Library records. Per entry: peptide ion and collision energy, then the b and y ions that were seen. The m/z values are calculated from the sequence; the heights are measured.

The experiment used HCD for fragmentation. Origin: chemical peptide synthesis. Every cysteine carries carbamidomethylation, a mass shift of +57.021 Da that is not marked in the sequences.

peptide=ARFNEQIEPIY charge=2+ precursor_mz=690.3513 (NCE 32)
182.081: 10 <y1>
228.146: 2 <b2>
295.165: 10 <y2>
309.653: 3 <b5++>
373.683: 7 <b6++>
392.218: 25 <y3>
430.225: 3 <b7++>
489.257: 2 <b4>
494.746: 3 <b8++>
543.272: 2 <b9++>
618.299: 10 <b5>
746.358: 36 <b6>
859.442: 22 <b7>
988.485: 100 <b8>
1198.621: 4 <b10>

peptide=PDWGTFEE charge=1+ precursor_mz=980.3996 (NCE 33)
148.060: 33 <y1>
213.087: 100 <b2>
399.166: 63 <b3>
424.171: 18 <y3>
456.188: 60 <b4>
557.235: 43 <b5>
704.304: 21 <b6>
768.320: 21 <y6>
833.346: 18 <b7>

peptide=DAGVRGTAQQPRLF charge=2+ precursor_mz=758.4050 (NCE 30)
166.086: 5 <y1>
187.071: 3 <b2>
244.093: 8 <b3>
343.161: 8 <b4>
435.271: 3 <y3>
509.277: 2 <y9++>
532.324: 51 <y4>
587.328: 1 <y10++>
619.323: 1 <b12++>
657.331: 3 <b7>
660.383: 16 <y5>
700.891: 4 <y13++>
728.369: 2 <b8>
788.441: 17 <y6>
856.427: 1 <b9>
859.478: 21 <y7>
960.526: 19 <y8>
984.486: 3 <b10>
1017.548: 100 <y9>
1173.649: 26 <y10>

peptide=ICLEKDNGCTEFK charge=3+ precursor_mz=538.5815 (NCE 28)
147.113: 6 <y1>
274.122: 23 <b2>
294.181: 14 <y2>
342.655: 2 <y5++>
524.271: 4 <y4>
549.748: 13 <y9++>
614.269: 15 <y10++>
670.811: 69 <y11++>
684.302: 4 <y5>
741.324: 5 <y6>
750.827: 100 <y12++>
855.367: 5 <y7>
970.393: 10 <y8>
1098.488: 6 <y9>
1227.531: 3 <y10>

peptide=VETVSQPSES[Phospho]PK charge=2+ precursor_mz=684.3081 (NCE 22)
147.113: 1 <y1>
229.118: 42 <b2>
244.166: 4 <y2>
330.166: 28 <b3>
411.164: 5 <y3>
429.234: 16 <b4>
470.195: 4 <y8++>
516.266: 8 <b5>
570.253: 34 <y10++>
644.325: 21 <b6>
724.291: 100 <y6>
852.350: 10 <y7>
939.382: 98 <y8>
1038.450: 24 <y9>
1139.498: 49 <y10>

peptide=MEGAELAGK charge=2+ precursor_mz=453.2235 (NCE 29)
147.113: 3 <y1>
204.134: 14 <y2>
261.090: 26 <b2>
275.171: 22 <y3>
318.112: 5 <b3>
388.255: 13 <y4>
517.298: 9 <y5>
588.335: 6 <y6>
645.357: 100 <y7>
774.399: 57 <y8>

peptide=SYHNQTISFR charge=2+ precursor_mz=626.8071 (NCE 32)
175.119: 7 <y1>
251.103: 2 <b2>
322.187: 2 <y2>
388.162: 24 <b3>
409.219: 11 <y3>
501.759: 100 <y8++>
522.303: 7 <y4>
583.291: 7 <y9++>
623.351: 17 <y5>
630.263: 3 <b5>
731.311: 2 <b6>
751.410: 21 <y6>
865.453: 63 <y7>
1002.512: 13 <y8>

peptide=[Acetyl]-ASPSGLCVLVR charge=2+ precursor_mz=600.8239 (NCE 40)
175.119: 48 <y1>
201.087: 6 <b2>
274.187: 15 <y2>
298.140: 2 <b3>
323.689: 2 <y5++>
380.231: 1 <y6++>
387.271: 21 <y3>
486.340: 18 <y4>
500.784: 9 <y9++>
646.370: 53 <y5>
759.455: 13 <y6>
816.476: 59 <y7>
903.508: 100 <y8>
1000.561: 26 <y9>
1087.593: 1 <y10>

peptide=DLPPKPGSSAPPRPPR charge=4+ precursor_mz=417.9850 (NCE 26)
229.118: 5 <b2>
360.219: 1 <y6++>
373.540: 2 <y11+++>
416.239: 4 <y12+++>
448.590: 9 <y13+++>
480.941: 100 <y14+++>
511.281: 1 <y10++>
559.807: 36 <y11++>
623.854: 3 <y12++>
672.381: 7 <y13++>

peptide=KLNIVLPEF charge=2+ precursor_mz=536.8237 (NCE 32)
166.086: 100 <y1>
295.129: 6 <y2>
392.182: 68 <y3>
469.313: 22 <b4>
505.266: 9 <y4>
568.382: 42 <b5>
681.466: 98 <b6>
907.561: 24 <b8>